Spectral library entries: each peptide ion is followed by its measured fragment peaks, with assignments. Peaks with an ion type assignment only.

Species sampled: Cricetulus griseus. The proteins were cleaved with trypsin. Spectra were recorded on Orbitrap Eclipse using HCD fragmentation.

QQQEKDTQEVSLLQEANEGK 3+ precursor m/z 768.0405
173.13|0.10 <int. SL-CO>
201.12|0.13 <int. SL>
204.13|0.15 <y2>
230.11|0.11 <int. TQ>
240.10|0.24 <b2-NH3>
257.12|0.17 <b2>
258.11|0.16 <int. QE>
315.16|0.12 <y3-H2O>
333.17|0.13 <y3>
368.15|0.20 <b3-NH3>
447.22|0.15 <y4>
485.22|0.10 <b8-NH3²⁺>
496.21|0.13 <b4-H2O>
497.20|0.12 <b4-NH3>
518.26|0.34 <y5>
549.24|0.25 <b9-H2O²⁺>
549.74|0.33 <b9-NH3²⁺>
558.25|0.19 <b9²⁺>
598.78|0.12 <b10-H2O²⁺>
599.27|0.21 <b10-NH3²⁺>
607.78|0.10 <b10²⁺>
625.29|0.10 <b5-NH3>
629.29|0.13 <y6-H2O>
642.30|0.31 <b11-H2O²⁺>
647.30|0.54 <y6>
651.31|0.11 <b11²⁺>
698.83|0.11 <b12-H2O²⁺>
699.33|0.27 <b12-NH3²⁺>
739.33|0.12 <b6-H2O>
740.32|0.17 <b6-NH3>
757.33|0.14 <b6>
758.33|0.47 <y7-NH3>
762.03|0.26 <p-H2O³⁺>
775.36|0.87 <y7>
841.36|0.10 <b7-NH3>
888.44|0.90 <y8>
969.41|0.21 <b8-NH3>
1001.53|0.38 <y9>
1071.53|0.14 <y10-NH3>
1088.56|1.00 <y10>
1098.46|0.21 <b9-NH3>
1187.61|0.20 <y11>
1316.67|0.11 <y12>
Posterior probability: 99%

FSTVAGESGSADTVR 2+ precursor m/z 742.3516
171.11|0.03 <int. VA>
173.13|0.10 <int. TV-CO>
175.12|0.11 <y1>
201.12|0.08 <int. TV>
207.11|0.04 <a2>
217.10|0.06 <b2-H2O>
235.11|0.06 <b2>
270.14|0.05 <int. STV-H2O>
288.15|0.03 <int. STV>
318.14|0.44 <b3-H2O>
336.16|0.09 <b3>
359.19|0.07 <int. STVA>
375.23|0.08 <y3>
407.23|0.07 <a4>
417.21|0.09 <b4-H2O>
435.22|0.04 <b4>
488.25|0.04 <b5-H2O>
490.26|0.04 <y4>
525.25|0.04 <y11²⁺>
561.29|0.05 <y5>
616.29|0.03 <y13-H2O²⁺>
648.33|0.06 <y6>
705.35|0.18 <y7>
792.38|0.40 <y8>
921.43|0.20 <y9>
960.44|0.05 <y10-H2O>
978.44|0.90 <y10>
1031.47|0.05 <y11-H2O>
1049.48|1.00 <y11>
1148.56|0.21 <y12>
1249.60|0.08 <y13>
Posterior probability: 99%

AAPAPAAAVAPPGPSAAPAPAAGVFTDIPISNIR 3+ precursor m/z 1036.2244
240.13|0.40 <b3>
297.16|0.17 <int. PAAG>
311.17|0.26 <b4>
396.23|0.15 <int. PAAGV>
408.22|0.28 <b5>
436.22|0.10 <int. PPGPS>
479.26|0.12 <b6>
481.28|0.18 <int. PAAAVA>
550.30|0.37 <b7>
621.34|0.16 <b8>
699.41|1.00 <y6>
720.41|0.43 <b9>
785.94|0.14 <y15²⁺>
791.44|0.74 <b10>
812.50|0.48 <y7>
870.48|0.17 <b11-H2O>
927.53|0.25 <y8>
1028.57|0.33 <y9>
1158.61|0.25 <y24²⁺>
1175.64|0.55 <y10>
1176.64|0.57 <y10 isotope>
1274.71|0.11 <y11>
1275.71|0.14 <y11 isotope>
1331.72|0.34 <y12>
1332.73|0.53 <y12 isotope>
1368.72|0.16 <b17>
1536.80|0.14 <b19>
1570.86|0.27 <y15>
1571.86|0.49 <y15 isotope>
1738.96|0.28 <y17>
Posterior probability: 99%